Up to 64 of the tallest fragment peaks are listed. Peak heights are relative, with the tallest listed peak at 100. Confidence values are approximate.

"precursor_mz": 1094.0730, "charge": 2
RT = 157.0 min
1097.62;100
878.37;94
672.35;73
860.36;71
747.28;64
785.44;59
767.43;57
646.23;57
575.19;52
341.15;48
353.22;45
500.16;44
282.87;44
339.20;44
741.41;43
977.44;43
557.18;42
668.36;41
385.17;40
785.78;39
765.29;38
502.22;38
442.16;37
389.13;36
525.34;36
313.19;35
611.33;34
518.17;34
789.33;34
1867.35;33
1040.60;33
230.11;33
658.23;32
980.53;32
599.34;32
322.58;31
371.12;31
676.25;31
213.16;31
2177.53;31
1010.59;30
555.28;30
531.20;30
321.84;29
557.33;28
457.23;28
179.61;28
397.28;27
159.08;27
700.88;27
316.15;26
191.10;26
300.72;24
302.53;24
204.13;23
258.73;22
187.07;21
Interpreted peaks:
191.10  y(2) +TA
765.29  y(8)
878.37  y(9) +L
977.44  y(10) +V
557.33  b(6)
672.35  b(7) +D
785.44  b(8) +I
1097.62  b(11) +LQA
230.11  y(3)-H2O
531.20  y(6)-H2O
646.23  y(7)-H2O
747.28  y(8)-H2O
860.36  y(9)-H2O
339.20  b(4)-H2O
767.43  b(8)-H2O
313.19  internal LQA
316.15  internal LSD
389.13  internal TDGD
397.28  internal ALVL
Candidate: GIVSLSDILQALVLTDGDEGTA (prob. 90%)
Modified residues: none; Chemical formula: C94H159N23O36; Calculated mass: 2186.1318 Da; Mass error: -0.2 ppm; Species: Sparus aurata; Residues the ladder does not order: G1-S6, L9-A11, T15-G20, T21-A22

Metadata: The sample analysed here came from Sparus aurata. For digestion, trypsin was used. MS used: Q Exactive.